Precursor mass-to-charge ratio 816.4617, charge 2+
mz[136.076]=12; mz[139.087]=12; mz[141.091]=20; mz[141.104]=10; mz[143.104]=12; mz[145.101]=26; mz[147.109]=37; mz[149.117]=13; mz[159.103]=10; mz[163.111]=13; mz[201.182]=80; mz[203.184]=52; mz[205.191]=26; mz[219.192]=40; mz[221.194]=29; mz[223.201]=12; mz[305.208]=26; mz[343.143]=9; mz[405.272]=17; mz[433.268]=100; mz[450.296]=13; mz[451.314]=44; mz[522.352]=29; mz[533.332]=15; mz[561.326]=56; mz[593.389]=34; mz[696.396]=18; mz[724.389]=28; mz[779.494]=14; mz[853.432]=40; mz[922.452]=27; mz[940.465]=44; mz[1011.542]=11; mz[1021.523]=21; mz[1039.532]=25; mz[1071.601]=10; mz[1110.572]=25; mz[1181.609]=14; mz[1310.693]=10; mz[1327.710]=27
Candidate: (itraq8)-QQYESVAAK(itraq8)
How sure: 99%
Modified residues: an iTRAQ 8-plex tag on the N-terminus and an iTRAQ 8-plex tag on K9 | Molecular formula: C58[13C]14H118N18[15N]2O22 | Monoisotopic mass: 1630.9140 Da | Precursor error: -3.2 ppm | Intensity explained: 55% | Cleavages seen: 8 of 8 | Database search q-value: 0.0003 | Protein: Vimentin (VIM, A0A8C2RX05) | Residues: 399-407 | Organism: Capra hircus
Assignments: {"y1": 451.314, "y2": 522.352, "y3": 593.389, "y5": 779.494, "y7": 1071.601, "b1": 433.268, "b2": 561.326, "b3": 724.389, "b4": 853.432, "b5": 940.465, "b6": 1039.532, "b7": 1110.572, "b8": 1181.609, "b5-H2O": 922.452, "b6-H2O": 1021.523, "a1": 405.272, "a2": 533.332, "a3": 696.396, "a6": 1011.542, "immonium Y": 136.076}

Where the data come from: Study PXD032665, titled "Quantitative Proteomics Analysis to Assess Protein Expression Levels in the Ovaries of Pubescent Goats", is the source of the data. Sample origin: Capra hircus. The digest was prepared with trypsin. Instrument for these spectra: Q Exactive HF.